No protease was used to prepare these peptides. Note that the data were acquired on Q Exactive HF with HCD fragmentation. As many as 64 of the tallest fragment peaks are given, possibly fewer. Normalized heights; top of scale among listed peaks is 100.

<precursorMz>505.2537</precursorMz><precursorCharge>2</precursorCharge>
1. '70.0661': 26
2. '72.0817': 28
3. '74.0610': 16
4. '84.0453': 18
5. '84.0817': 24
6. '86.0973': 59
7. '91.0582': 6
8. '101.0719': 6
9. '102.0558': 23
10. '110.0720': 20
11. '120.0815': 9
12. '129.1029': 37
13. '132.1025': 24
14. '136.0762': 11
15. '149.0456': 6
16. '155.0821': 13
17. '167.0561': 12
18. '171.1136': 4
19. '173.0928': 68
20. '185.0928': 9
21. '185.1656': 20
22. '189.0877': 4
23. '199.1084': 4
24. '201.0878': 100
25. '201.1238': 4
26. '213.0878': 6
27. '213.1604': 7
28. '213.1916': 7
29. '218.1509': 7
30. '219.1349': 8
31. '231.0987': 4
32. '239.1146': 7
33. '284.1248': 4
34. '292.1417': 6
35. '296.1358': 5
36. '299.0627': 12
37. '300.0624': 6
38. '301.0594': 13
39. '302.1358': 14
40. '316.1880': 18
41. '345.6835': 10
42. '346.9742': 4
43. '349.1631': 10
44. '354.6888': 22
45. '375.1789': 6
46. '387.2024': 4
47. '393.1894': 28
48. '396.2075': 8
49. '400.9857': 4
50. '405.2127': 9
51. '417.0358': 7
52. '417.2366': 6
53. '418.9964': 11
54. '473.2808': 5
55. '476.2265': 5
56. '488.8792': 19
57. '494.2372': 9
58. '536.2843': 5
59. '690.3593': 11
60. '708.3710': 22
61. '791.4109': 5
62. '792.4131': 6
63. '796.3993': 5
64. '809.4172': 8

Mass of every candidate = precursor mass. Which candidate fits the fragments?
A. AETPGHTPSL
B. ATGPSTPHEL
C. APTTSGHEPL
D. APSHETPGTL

A.

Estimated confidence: high, 99%
Identified fragments:
- 70.0661: imm(P)
- 74.0610: imm(T)
- 84.0453: imm(E-18)
- 86.0973: imm(L/I)
- 102.0558: imm(E)
- 110.0720: imm(H)
- 132.1025: y1
- 155.0821: int(PG)
- 171.1136: int(TP-28)
- 173.0928: a2
- 185.0928: int(PS)
- 199.1084: int(TP)
- 201.0878: b2
- 201.1238: y2-18
- 213.0878: int(ET-18)
- 219.1349: y2
- 231.0987: int(ET)
- 239.1146: int(HT)
- 284.1248: b3-18
- 292.1417: int(PGH)
- 296.1358: int(GHT)
- 302.1358: b3
- 316.1880: y3
- 345.6835: y7-18^2
- 354.6888: y7^2
- 393.1894: int(TPGH)
- 396.2075: y8-18^2
- 405.2127: y8^2
- 417.2366: y4
- 536.2843: y5-18
- 690.3593: y7-18
- 708.3710: y7
- 791.4109: y8-18
- 809.4172: y8